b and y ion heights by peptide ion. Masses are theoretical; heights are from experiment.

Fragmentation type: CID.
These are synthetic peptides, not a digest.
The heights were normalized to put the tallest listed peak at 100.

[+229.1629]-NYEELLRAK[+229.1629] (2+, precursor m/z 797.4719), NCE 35
344.213/32 (b1)
358.753/1 (y4^2)
376.276/31 (y1)
415.295/7 (y5^2)
447.313/52 (y2)
479.816/42 (y6^2)
507.276/26 (b2)
544.337/6 (y7^2)
574.319/37 (b7^2)
603.414/22 (y3)
609.838/15 (b8^2)
625.869/16 (y8^2)
636.319/76 (b3)
716.498/19 (y4)
765.362/100 (b4)
829.582/68 (y5)
878.446/24 (b5)
958.625/68 (y6)
991.530/26 (b6)
1087.667/45 (y7)
1147.631/35 (b7)
1218.668/28 (b8)
1250.731/47 (y8)

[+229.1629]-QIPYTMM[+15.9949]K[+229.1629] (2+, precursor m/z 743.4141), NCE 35
358.229/54 (b1)
471.313/69 (b2)
1015.515/100 (y6)
1128.599/15 (y7)

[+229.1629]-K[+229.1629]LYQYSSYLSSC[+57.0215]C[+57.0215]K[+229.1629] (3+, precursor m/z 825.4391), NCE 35
294.218/2 (b1^2)
348.672/3 (y3^2)
350.760/5 (b2^2)
376.276/15 (y1)
392.188/1 (y4^2)
432.291/7 (b3^2)
435.704/1 (y5^2)
492.246/5 (y6^2)
496.321/30 (b4^2)
536.306/20 (y2)
573.778/2 (y7^2)
577.852/28 (b5^2)
587.428/9 (b1)
617.294/1 (y8^2)
621.368/45 (b6^2)
660.810/4 (y9^2)
664.884/64 (b7^2)
696.337/31 (y3)
700.512/9 (b2)
742.342/7 (y10^2)
746.416/65 (b8^2)
783.369/61 (y4)
802.958/100 (b9^2)
806.371/18 (y11^2)
846.474/49 (b10^2)
863.576/4 (b3)
870.401/100 (y5)
887.903/1 (y12^2)
889.990/7 (b11^2)
970.005/15 (b12^2)
983.485/43 (y6)
991.634/4 (b4)
1050.021/8 (b13^2)
1146.548/14 (y7)
1154.697/5 (b5)
1233.581/11 (y8)
1241.729/4 (b6)
1320.613/9 (y9)
1328.761/2 (b7)
1483.676/5 (y10)
1491.825/10 (b8)
1604.909/2 (b9)
1611.734/3 (y11)
1691.941/2 (b10)

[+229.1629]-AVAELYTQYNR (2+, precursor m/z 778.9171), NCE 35
289.162/3 (y2)
301.207/57 (b1)
400.276/52 (b2)
452.225/8 (y3)
471.313/43 (b3)
580.284/12 (y4)
600.355/100 (b4)
681.331/31 (y5)
713.440/82 (b5)
844.395/48 (y6)
876.503/57 (b6)
957.479/75 (y7)
977.551/25 (b7)
1086.521/47 (y8)
1105.609/26 (b8)
1157.559/99 (y9)
1256.627/71 (y10)
1268.672/18 (b9)
1382.715/26 (b10)

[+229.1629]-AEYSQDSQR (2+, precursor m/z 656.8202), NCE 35
301.207/8 (b1)
303.178/2 (y2)
390.210/90 (y3)
430.250/24 (b2)
505.237/5 (y4)
593.313/19 (b3)
633.295/5 (y5)
680.345/6 (b4)
720.327/4 (y6)
808.404/11 (b5)
883.390/18 (y7)
923.431/100 (b6)
1010.463/8 (b7)
1012.433/9 (y8)
1138.521/10 (b8)

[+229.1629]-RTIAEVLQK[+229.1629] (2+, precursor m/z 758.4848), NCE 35
358.747/4 (y4^2)
376.276/66 (y1)
386.271/32 (b1)
400.745/2 (b5^2)
450.279/3 (b6^2)
458.787/4 (y6^2)
487.319/19 (b2)
504.334/47 (y2)
506.821/5 (b7^2)
515.329/2 (y7^2)
565.853/1 (y8^2)
570.851/12 (b8^2)
600.403/13 (b3)
617.418/57 (y3)
671.440/52 (b4)
716.487/100 (y4)
800.483/98 (b5)
845.529/19 (y5)
899.551/34 (b6)
916.567/36 (y6)
1012.635/41 (b7)
1029.651/34 (y7)
1130.698/75 (y8)
1140.694/66 (b8)

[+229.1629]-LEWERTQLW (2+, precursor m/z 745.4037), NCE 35
318.181/6 (y2)
343.254/23 (b1)
472.297/77 (b2)
509.759/1 (y7^2)
522.787/11 (b6^2)
547.287/1 (y4)
586.817/100 (b7^2)
643.359/61 (b8^2)
658.376/22 (b3)
703.389/34 (y5)
787.419/46 (b4)
832.431/14 (y6)
943.520/7 (b5)
1018.510/54 (y7)
1044.568/3 (b6)
1147.553/38 (y8)
1172.626/9 (b7)
1285.710/5 (b8)

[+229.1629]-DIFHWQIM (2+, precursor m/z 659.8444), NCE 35
345.197/1 (b1)
371.708/5 (b4^2)
458.281/1 (b2)
464.748/13 (b5^2)
528.777/100 (b6^2)
577.280/4 (y4)
585.319/77 (b7^2)
605.350/4 (b3)
714.339/2 (y5)
742.409/17 (b4)
928.488/8 (b5)
1056.546/1 (b6)

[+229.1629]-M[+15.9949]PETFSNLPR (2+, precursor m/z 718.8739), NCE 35
272.172/4 (y2)
377.206/26 (b1)
385.256/3 (y3)
417.727/2 (y7^2)
474.258/1 (b2)
482.248/2 (y8^2)
499.299/2 (y4)
530.775/3 (y9^2)
586.331/5 (y5)
603.301/8 (b3)
704.349/5 (b4)
733.399/7 (y6)
834.447/22 (y7)
851.417/3 (b5)
938.449/2 (b6)
963.489/3 (y8)
1052.492/5 (b7)
1060.542/100 (y9)
1165.576/9 (b8)
1262.629/2 (b9)

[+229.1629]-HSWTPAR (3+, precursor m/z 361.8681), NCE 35
172.108/14 (y3^2)
175.119/10 (y1)
184.118/3 (b1^2)
222.632/6 (y4^2)
227.634/8 (b2^2)
246.156/9 (y2)
315.672/5 (y5^2)
320.674/49 (b3^2)
343.209/100 (y3)
367.229/21 (b1)
371.198/12 (b4^2)
419.724/1 (b5^2)
444.257/66 (y4)
454.261/17 (b2)
455.243/6 (b6^2)
630.336/4 (y5)
640.340/4 (b3)
717.368/1 (y6)
741.388/5 (b4)

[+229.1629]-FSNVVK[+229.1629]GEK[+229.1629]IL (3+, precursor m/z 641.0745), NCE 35
377.239/18 (b1)
464.271/9 (b2)
567.358/77 (b6^2)
573.387/46 (y6^2)
578.314/21 (b3)
595.869/16 (b7^2)
602.444/40 (y3)
622.921/45 (y7^2)
660.390/52 (b8^2)
672.455/17 (y8^2)
677.382/26 (b4)
729.476/27 (y9^2)
731.486/6 (y4)
772.992/100 (y10^2)
776.450/24 (b5)
788.508/56 (y5)
839.019/5 (b9^2)
1133.708/2 (b6)
1145.766/6 (y6)
1244.834/4 (y7)
1319.772/2 (b8)

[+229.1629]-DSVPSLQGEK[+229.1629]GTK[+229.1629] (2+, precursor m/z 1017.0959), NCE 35
345.197/14 (b1)
376.276/5 (y1)
432.229/21 (b2)
477.323/1 (y2)
531.298/36 (b3)
534.345/9 (y3)
539.337/3 (y6^2)
603.366/1 (y7^2)
628.350/1 (b4)
659.908/3 (y8^2)
703.424/1 (y9^2)
715.382/6 (b5)
750.427/3 (b10^2)
751.951/85 (y10^2)
778.938/2 (b11^2)
801.485/9 (y11^2)
828.466/9 (b6)
829.462/6 (b12^2)
845.001/100 (y12^2)
891.603/22 (y4)
956.525/15 (b7)
1077.667/27 (y6)
1142.589/12 (b9)
1205.725/11 (y7)
1318.809/6 (y8)
1405.842/6 (y9)
1499.847/5 (b10)
1502.894/76 (y10)
1556.868/1 (b11)
1601.963/3 (y11)
1657.916/2 (b12)
1688.995/13 (y12)

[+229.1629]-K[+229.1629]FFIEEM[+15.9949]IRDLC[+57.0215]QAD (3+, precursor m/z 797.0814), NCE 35
367.752/25 (b2^2)
441.286/62 (b3^2)
493.171/12 (y4)
497.828/25 (b4^2)
562.349/87 (b5^2)
626.871/87 (b6^2)
698.298/100 (y11^2)
700.388/62 (b7^2)
721.282/12 (y6)
754.840/12 (y12^2)
756.930/25 (b8^2)
834.981/25 (b9^2)
877.383/25 (y7)
892.495/62 (b10^2)
949.036/37 (b11^2)
990.467/25 (y8)
1029.052/75 (b12^2)
1093.081/75 (b13^2)